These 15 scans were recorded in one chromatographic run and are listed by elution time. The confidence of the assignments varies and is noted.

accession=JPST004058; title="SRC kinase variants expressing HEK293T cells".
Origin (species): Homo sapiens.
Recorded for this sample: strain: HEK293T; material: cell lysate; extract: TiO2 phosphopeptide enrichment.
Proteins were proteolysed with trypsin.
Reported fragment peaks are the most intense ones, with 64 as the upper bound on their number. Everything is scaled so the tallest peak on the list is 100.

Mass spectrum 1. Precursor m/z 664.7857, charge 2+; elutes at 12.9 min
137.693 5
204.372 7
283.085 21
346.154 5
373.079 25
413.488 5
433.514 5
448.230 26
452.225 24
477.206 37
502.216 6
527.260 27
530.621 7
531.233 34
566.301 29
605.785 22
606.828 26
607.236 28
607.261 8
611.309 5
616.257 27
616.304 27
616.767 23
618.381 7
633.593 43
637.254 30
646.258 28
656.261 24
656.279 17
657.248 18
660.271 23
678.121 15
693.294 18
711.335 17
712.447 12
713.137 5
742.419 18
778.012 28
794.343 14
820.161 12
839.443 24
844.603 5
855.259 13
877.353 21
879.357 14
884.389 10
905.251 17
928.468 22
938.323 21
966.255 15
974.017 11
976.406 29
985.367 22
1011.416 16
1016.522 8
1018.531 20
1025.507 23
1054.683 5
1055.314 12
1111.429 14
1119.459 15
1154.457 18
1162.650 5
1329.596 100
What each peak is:
646.258: y(4)
877.353: y(7)
976.406: y(8)
452.225: b(5)
1154.457: b(11)
656.279: parent-NH3++
Likeliest peptide: GTGHVSSGY(+79.97)VER
ID confidence: 85%
Molecular formula: C52H82N17O22P
Protein: Serine/threonine-protein phosphatase 4 regulatory subunit 3A (PPP4R3A, Q6IN85)

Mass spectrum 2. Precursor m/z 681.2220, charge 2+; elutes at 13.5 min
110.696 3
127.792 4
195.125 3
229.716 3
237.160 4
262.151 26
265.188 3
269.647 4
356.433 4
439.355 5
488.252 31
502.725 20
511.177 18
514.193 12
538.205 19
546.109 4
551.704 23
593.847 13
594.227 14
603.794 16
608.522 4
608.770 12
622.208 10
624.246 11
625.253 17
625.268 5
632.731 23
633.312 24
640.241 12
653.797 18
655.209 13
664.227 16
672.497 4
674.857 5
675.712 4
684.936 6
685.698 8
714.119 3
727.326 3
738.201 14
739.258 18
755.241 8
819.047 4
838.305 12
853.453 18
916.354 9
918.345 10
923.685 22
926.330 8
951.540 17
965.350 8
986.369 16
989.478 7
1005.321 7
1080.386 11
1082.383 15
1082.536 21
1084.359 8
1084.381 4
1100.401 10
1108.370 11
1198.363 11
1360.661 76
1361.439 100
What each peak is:
262.151: y(2)
624.246: y(5)
916.354: y(7)
1198.363: y(9)
738.201: b(5)
1100.401: y(9)-H3PO4
511.177: b(4)-H3PO4
1361.439: parent
Likeliest peptide: YDS(+79.97)YESC(+57.02)DSR
ID confidence: 85%
Molecular formula: C51H73N14O26PS
Protein: A-kinase anchor protein 8-like (AKAP8L, Q9ULX6)

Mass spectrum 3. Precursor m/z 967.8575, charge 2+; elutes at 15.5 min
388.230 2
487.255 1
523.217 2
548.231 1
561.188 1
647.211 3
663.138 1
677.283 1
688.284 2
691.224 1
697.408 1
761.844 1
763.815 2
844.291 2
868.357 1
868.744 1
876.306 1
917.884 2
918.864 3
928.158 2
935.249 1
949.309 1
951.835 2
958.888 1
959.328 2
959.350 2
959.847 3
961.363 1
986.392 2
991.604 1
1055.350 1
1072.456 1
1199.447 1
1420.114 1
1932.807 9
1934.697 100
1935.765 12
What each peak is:
949.309: y(6)
1199.447: y(8)
986.392: b(9)
918.864: parent-H3PO4++
959.350: parent-NH3++
1934.697: parent
959.847: parent-NH3++ isotope
Likeliest peptide: NAC(+57.02)ESSSHIC(+57.02)PY(+79.97)C(+57.02)NR
ID confidence: 60%

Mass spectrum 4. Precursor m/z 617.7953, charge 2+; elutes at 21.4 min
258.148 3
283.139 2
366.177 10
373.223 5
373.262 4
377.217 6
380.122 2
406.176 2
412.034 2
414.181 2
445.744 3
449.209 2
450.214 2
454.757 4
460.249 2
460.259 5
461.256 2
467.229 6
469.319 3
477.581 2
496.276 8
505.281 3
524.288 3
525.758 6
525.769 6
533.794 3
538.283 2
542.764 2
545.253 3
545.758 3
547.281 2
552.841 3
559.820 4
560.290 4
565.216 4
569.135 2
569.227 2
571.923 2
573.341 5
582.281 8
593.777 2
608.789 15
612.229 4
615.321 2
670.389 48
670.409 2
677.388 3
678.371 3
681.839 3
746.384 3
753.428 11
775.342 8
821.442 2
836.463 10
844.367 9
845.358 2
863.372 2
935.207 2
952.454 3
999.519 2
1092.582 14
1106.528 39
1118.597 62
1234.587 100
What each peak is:
373.223: y(3)
460.249: y(4)
573.341: y(5)
670.389: y(6)
952.454: y(8)
1106.528: y(10)
582.281: y(11)++
283.139: b(4)
775.342: b(8)
753.428: y(7)-H3PO4
377.217: y(7)-H3PO4++
545.253: y(10)-NH3++
366.177: b(5)-H2O
467.229: b(6)-H3PO4
844.367: b(9)-H2O
608.789: parent-H2O++
1234.587: parent
380.122: internal PTT(+79.97)
496.276: internal PLSPT
545.758: y(10)-NH3++ isotope
Likeliest peptide: AGGPTT(+79.97)PLSPTR
ID confidence: 95%
Molecular formula: C49H84N15O20P
Protein: Lamin-B1 (LMNB1, P20700)

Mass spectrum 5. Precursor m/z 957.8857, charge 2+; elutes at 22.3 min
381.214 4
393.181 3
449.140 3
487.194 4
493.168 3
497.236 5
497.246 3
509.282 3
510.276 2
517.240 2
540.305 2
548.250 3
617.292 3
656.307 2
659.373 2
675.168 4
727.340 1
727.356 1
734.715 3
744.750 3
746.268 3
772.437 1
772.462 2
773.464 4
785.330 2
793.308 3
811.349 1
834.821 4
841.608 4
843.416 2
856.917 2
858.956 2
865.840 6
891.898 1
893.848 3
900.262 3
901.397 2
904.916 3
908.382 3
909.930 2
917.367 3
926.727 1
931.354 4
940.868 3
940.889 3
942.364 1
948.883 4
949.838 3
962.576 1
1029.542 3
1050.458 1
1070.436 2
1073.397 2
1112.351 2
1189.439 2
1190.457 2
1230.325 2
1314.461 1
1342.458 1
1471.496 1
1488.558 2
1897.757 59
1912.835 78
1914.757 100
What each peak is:
381.214: y(3)
509.282: y(4)
656.307: y(5)
727.340: y(6)
1314.461: y(10)
1488.558: y(12)
893.848: y(15)++
1073.397: b(9)
1471.496: y(12)-NH3
497.236: b(5)-NH3
948.883: parent-H2O++
1914.757: parent
Likeliest peptide: QGQISSNY(+79.97)DDAM(+15.99)QFSK
ID confidence: 85%
Also possible: QGQISS(+79.97)NYDDAM(+15.99)QFSK, probability 5%
Too few site-determining ions to place the modification firmly.
Molecular formula: C76H116N21O33PS
Protein: Zinc finger protein 281 (ZNF281, Q9Y2X9)

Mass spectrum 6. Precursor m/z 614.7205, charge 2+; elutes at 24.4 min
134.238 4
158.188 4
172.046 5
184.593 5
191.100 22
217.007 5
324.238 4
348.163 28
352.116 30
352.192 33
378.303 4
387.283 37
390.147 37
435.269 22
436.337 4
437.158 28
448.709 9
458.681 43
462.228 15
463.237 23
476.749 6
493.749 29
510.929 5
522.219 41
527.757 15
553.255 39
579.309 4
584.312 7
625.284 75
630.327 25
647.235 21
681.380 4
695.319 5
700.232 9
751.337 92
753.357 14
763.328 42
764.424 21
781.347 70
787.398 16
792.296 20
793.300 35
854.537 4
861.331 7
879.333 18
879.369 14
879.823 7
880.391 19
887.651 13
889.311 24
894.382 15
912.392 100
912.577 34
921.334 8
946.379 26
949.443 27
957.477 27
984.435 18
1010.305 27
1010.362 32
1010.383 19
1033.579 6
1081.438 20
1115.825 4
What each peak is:
462.228: y(4)
625.284: y(5)
792.296: y(6)
879.333: y(7)
1010.362: y(8)
437.158: b(4)
781.347: y(7)-H3PO4
861.331: y(7)-H2O
912.392: y(8)-H3PO4
522.219: y(9)-H3PO4++
Likeliest peptide: SMMSS(+79.97)YTADR
ID confidence: 90%
Also possible: SMMS(+79.97)SYTADR, probability 10%
Too few site-determining ions to place the modification firmly.
Molecular formula: C45H74N13O21PS2
Protein: Protein SON (SON, P18583)

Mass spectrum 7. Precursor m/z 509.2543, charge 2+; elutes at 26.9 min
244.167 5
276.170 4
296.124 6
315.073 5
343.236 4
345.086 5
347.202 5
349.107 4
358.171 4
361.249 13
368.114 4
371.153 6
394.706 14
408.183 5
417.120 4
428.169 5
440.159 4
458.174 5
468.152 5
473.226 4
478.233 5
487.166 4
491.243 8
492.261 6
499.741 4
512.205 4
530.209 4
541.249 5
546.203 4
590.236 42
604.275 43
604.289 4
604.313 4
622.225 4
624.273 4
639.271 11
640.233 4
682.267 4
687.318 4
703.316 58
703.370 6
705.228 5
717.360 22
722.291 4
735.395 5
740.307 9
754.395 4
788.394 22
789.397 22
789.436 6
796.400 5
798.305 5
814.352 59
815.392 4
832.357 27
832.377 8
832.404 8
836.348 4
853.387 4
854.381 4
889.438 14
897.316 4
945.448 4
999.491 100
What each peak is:
361.249: y(3)
604.275: y(4)
717.360: y(5)
788.394: y(6)
394.706: y(6)++
889.438: y(7)
343.236: y(3)-H2O
640.233: b(5)-NH3
740.307: b(6)-H2O
853.387: b(7)-H2O
854.381: b(7)-NH3
789.397: y(6) isotope
Likeliest peptide: QTALY(+79.97)TLK
ID confidence: 99%
Molecular formula: C43H73N10O16P
Protein: HEAT repeat-containing protein 1 (HEATR1, Q9H583)

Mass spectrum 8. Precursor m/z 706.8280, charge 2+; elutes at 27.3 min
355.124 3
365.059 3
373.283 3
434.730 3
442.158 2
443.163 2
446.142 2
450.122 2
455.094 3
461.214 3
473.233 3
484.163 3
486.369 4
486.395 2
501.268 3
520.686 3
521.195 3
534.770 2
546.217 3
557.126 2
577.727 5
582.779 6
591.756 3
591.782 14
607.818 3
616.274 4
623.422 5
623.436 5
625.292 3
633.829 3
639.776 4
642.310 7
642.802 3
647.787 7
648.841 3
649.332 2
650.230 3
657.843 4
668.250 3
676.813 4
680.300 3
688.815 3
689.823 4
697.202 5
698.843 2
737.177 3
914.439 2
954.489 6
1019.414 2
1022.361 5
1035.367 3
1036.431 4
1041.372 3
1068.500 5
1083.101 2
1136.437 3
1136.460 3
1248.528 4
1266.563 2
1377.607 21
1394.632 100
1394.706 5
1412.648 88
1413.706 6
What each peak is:
373.283: y(3)
486.369: y(4)
623.422: y(5)
1068.500: y(8)
534.770: y(8)++
591.782: y(9)++
642.310: y(10)++
520.686: b(8)++
1266.563: b(10)
582.779: y(9)-H2O++
442.158: b(4)-H2O
1022.361: b(8)-H2O
1136.437: b(9)-NH3
1248.528: b(10)-H2O
657.843: parent-H3PO4++
1412.648: parent
Likeliest peptide: ETNDSY(+79.97)HIILK
ID confidence: 95%
Molecular formula: C59H94N15O23P
Protein: Alpha-globin transcription factor CP2 (TFCP2, Q12800)

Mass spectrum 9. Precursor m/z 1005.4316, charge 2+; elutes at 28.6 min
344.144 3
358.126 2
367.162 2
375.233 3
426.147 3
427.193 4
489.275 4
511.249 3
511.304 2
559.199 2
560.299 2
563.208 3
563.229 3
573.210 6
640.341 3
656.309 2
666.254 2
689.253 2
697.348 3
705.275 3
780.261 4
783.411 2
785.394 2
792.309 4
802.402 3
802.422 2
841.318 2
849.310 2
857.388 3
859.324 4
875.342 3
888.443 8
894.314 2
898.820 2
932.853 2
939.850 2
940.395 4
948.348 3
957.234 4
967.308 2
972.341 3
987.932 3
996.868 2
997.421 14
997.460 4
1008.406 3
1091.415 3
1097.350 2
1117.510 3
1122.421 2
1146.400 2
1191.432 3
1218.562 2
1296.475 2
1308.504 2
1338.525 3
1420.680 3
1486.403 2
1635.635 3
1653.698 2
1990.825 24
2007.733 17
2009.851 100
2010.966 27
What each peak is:
489.275: y(4)
560.299: y(5)
888.443: y(9)
1117.510: y(11)
1218.562: y(12)
705.275: b(5)
792.309: b(6)
1122.421: b(9)
1296.475: b(11)
1635.635: b(15)
640.341: y(6)-NH3
697.348: y(7)-NH3
783.411: y(8)-H2O
426.147: b(3)-H2O
573.210: b(4)-H2O
875.342: b(7)-H2O
1191.432: b(10)-H2O
2009.851: parent
Likeliest peptide: IY(+79.97)SFNSTNDSSGPANLDK
ID confidence: 90%
Molecular formula: C82H125N22O35P
Protein: ATP-dependent RNA helicase DHX29 (DHX29, Q7Z478)

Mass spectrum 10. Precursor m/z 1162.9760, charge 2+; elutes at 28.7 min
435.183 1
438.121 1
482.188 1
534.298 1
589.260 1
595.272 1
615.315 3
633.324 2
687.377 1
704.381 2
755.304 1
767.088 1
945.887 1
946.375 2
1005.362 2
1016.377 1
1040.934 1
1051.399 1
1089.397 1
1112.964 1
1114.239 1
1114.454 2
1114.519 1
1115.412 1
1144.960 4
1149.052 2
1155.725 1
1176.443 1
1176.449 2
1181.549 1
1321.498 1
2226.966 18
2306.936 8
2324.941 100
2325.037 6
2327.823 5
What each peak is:
1089.397: y(10)
1176.443: y(11)
945.887: y(19)++
435.183: b(4)
633.324: b(6)
615.315: b(6)-H2O
2324.941: parent
Likeliest peptide: ADFTVVAGDEGSSTTGGSS(+79.97)EENK
ID confidence: 20%
Also possible: ADFTVVAGDEGSSTTGGS(+79.97)SEENK, probability 20%; ADFTVVAGDEGSSTT(+79.97)GGSSEENK, probability 10%; ADFTVVAGDEGSST(+79.97)TGGSSEENK, probability 5%
Too few site-determining ions to place the modification firmly.

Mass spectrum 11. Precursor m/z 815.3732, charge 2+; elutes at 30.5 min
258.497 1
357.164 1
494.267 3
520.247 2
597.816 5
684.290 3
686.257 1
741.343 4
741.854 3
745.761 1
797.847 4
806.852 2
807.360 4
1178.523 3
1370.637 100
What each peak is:
1370.637: y(11)
357.164: b(3)
684.290: b(6)
741.343: y(12)-NH3++
806.852: parent-NH3++
Likeliest peptide: MQPPTESQVTY(+79.97)LR
ID confidence: 50%
Also possible: MQPPTES(+79.97)QVTYLR, probability 15%; MQPPTESQVT(+79.97)YLR, probability 10%
Too few site-determining ions to place the modification firmly.

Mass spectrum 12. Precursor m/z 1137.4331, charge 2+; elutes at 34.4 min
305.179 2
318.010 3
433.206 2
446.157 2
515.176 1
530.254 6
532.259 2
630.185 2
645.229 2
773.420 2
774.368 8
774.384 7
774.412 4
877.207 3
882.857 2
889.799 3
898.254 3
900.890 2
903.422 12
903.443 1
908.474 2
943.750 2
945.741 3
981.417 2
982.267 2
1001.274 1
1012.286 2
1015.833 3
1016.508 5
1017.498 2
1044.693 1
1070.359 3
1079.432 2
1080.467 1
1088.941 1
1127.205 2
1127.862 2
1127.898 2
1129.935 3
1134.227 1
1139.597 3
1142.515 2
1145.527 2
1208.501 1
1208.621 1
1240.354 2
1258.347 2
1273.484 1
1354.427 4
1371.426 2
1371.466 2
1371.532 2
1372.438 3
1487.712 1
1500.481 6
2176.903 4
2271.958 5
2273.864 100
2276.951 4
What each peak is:
433.206: y(3)
530.254: y(4)
774.384: y(6)
903.422: y(7)
1016.508: y(8)
1145.527: y(9)
446.157: b(4)
1258.347: b(10)
1371.466: b(11)
1500.481: b(12)
515.176: b(5)-H3PO4
982.267: b(8)-H2O
1240.354: b(10)-H2O
1273.484: b(11)-H3PO4
1354.427: b(11)-NH3
2273.864: parent
Likeliest peptide: EDNSS(+79.97)EEEEEIEPFPEER
ID confidence: 80%
Also possible: EDNS(+79.97)SEEEEEIEPFPEER, probability 10%
Too few site-determining ions to place the modification firmly.
Protein: AT-rich interactive domain-containing protein 4B (ARID4B, Q4LE39)

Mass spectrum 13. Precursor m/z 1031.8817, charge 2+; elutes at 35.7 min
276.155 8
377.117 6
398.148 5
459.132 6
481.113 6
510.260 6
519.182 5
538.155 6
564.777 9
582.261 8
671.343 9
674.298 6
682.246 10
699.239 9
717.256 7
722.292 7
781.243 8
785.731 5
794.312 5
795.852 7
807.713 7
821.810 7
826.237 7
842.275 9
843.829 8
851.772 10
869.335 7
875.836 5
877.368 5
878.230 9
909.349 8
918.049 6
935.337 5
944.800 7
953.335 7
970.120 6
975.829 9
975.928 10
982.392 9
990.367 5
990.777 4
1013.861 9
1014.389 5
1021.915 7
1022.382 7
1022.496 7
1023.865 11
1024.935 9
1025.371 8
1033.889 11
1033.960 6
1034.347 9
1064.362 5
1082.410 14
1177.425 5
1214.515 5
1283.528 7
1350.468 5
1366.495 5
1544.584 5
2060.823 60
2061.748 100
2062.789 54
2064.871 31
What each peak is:
276.155: y(2)
519.182: y(3)
682.246: y(4)
1283.528: y(9)
843.829: y(12)++
377.117: b(3)
1544.584: b(12)
1064.362: b(9)-NH3
1177.425: b(10)-H2O
Likeliest peptide: C(+57.02)SEC(+57.02)QDSLTNWYY(+79.97)EK
ID confidence: 85%
Molecular formula: C84H120N21O34PS2
Protein: LIM domain kinase 2 (LIMK2, P53671)

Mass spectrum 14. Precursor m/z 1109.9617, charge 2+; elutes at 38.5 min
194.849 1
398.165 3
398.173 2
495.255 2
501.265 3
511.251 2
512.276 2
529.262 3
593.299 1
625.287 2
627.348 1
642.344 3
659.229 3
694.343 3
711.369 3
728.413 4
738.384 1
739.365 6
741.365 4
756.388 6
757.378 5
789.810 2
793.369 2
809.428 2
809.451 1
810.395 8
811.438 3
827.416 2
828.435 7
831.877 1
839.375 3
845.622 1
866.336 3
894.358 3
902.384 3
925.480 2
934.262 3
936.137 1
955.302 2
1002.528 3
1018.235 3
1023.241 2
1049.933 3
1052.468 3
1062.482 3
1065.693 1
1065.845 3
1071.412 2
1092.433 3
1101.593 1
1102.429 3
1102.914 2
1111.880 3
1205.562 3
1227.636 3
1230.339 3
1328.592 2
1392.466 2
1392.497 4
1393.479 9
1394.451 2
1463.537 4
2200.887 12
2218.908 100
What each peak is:
866.336: y(6)
1392.497: y(10)
1463.537: y(11)
902.384: y(14)++
529.262: b(5)
756.388: b(7)
827.416: b(8)
398.165: b(4)-H2O
511.251: b(5)-H2O
625.287: b(6)-H2O
738.384: b(7)-H2O
739.365: b(7)-NH3
809.428: b(8)-H2O
810.395: b(8)-NH3
501.265: a(5)
2218.908: parent
Likeliest peptide: EANTLNLAPY(+79.97)DAC(+57.02)WNAC(+57.02)R
ID confidence: 90%
Molecular formula: C90H136N27O33PS2
Protein: Translation initiation factor eIF2B subunit gamma (EIF2B3, Q9NR50)

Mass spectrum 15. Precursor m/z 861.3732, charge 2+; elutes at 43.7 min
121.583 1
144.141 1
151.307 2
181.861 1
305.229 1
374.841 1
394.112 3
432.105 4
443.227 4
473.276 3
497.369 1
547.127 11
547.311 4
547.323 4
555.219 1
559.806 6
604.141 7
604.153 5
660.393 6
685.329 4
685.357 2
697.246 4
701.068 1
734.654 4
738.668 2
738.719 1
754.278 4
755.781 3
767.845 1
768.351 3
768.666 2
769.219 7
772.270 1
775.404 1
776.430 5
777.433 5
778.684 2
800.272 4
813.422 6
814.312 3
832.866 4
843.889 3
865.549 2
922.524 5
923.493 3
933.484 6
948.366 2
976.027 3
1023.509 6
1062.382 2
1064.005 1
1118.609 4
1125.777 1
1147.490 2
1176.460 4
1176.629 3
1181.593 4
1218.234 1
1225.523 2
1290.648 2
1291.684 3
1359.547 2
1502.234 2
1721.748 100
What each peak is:
547.311: y(5)
660.393: y(6)
1118.609: y(10)
559.806: y(10)++
1290.648: y(12)
832.866: y(14)++
432.105: b(3)
547.127: b(4)
604.153: b(5)
800.272: b(7)
1062.382: b(9)
1359.547: b(12)-H2O
772.270: a(7)
1721.748: parent
Likeliest peptide: GMY(+79.97)DGPVFDLTTTPK
ID confidence: 99%
Molecular formula: C74H113N16O27PS
Protein: Dihydropyrimidinase-related protein 3 (DPYSL3, Q14195)